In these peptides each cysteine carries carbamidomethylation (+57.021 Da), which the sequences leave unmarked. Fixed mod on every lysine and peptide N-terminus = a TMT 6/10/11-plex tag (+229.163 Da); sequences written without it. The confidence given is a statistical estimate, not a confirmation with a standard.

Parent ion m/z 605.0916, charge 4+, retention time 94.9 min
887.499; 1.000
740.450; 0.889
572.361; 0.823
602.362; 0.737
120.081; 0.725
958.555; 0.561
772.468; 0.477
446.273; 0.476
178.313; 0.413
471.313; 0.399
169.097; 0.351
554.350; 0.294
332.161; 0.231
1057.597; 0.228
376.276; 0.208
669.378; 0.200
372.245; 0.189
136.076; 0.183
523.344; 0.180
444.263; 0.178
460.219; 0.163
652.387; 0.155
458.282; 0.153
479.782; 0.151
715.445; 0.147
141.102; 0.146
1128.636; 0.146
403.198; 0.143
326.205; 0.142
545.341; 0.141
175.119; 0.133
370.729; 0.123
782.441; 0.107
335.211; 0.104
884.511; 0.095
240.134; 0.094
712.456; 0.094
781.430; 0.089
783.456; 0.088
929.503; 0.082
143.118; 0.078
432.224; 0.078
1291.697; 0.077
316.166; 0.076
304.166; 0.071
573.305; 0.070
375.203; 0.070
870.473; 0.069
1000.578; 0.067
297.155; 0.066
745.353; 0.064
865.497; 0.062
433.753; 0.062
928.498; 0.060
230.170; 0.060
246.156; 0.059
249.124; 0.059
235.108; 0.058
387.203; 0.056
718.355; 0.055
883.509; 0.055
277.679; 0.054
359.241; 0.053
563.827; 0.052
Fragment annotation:
120.081 → immonium F
136.076 → immonium Y
141.102 → int PA-CO
169.097 → int PA
175.119 → y1
230.170 → tag ion
235.108 → int AY
240.134 → int APA
246.156 → y2
316.166 → int PAF
332.161 → int PAY
359.241 → y3
372.245 → b2
387.203 → int PAFA
403.198 → int APAY
446.273 → y4
460.219 → int PAYAG
471.313 → b3
545.341 → y5
554.350 → b4-H2O
572.361 → b4
573.305 → int PAYAGI
602.362 → y6
712.456 → a6
715.445 → y7
740.450 → b6
772.468 → y8
870.473 → y9-NH3
887.499 → y9
958.555 → b8
1000.578 → y10
1057.597 → y11
1128.636 → y12
1291.697 → y13
Proposed sequence: AAVTPAFAPAYAGIN[Deamidated]GLGVSLAR (confidence 99%)
Modified residues: deamidation on N15; Mass error: +2.3 ppm; Share of listed intensity explained: 74%; Backbone bonds with an ion: 18 of 22; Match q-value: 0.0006; Neutral mass: 2416.337 Da; Order not shown by the fragments: A1-A2, P5-A6, F7-A8, P9-A10

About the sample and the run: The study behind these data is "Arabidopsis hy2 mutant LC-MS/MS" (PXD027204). This sample is of Arabidopsis thaliana origin. Sample conditions: strain: Col-4; material: seedlings; genotype: wild type; medium: half-strength Murashige and Skoog, 1% sucrose, agar; fraction: 5. The enzyme used for digestion was trypsin. Measured on Orbitrap Fusion Lumos (HCD).